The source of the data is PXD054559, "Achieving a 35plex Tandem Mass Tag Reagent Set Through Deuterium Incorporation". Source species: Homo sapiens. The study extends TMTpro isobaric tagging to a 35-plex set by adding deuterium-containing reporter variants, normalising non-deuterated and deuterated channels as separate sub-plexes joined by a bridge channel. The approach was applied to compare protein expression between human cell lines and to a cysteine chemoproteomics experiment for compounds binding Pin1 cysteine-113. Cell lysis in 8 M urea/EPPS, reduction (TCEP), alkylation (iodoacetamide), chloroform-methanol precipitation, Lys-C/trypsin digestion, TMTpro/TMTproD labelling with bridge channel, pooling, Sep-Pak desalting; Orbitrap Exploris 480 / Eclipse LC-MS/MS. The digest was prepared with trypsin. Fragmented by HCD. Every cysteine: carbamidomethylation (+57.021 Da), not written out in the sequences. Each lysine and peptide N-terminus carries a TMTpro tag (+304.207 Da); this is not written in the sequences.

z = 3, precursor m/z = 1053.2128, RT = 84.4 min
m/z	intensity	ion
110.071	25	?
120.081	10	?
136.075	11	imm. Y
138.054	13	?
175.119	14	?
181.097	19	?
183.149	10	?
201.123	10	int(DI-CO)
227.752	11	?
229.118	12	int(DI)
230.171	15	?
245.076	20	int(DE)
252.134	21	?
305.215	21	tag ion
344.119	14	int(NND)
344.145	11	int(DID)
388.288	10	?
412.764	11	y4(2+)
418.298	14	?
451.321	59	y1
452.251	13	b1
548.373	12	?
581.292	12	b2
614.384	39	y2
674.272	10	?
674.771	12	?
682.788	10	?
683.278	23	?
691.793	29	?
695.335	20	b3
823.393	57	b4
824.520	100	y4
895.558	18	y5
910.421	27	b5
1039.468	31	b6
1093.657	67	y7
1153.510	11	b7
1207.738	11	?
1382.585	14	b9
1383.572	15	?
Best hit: M(ox)ENQSENNDIDEVIIPTAPLYK (0.99)
Molecular formula: C125[13C]14H223N29[15N]4O47S
Calculated monoisotopic mass: 3156.6146 Da
Error: +0.6 ppm
Cleavages seen: 13 of 21
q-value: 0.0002
Source protein: Tumor susceptibility gene 101 protein (TSG101, Q99816)
Order not fixed by the main ion series: N8-D9, I10-I15, P16-T17, P19-L20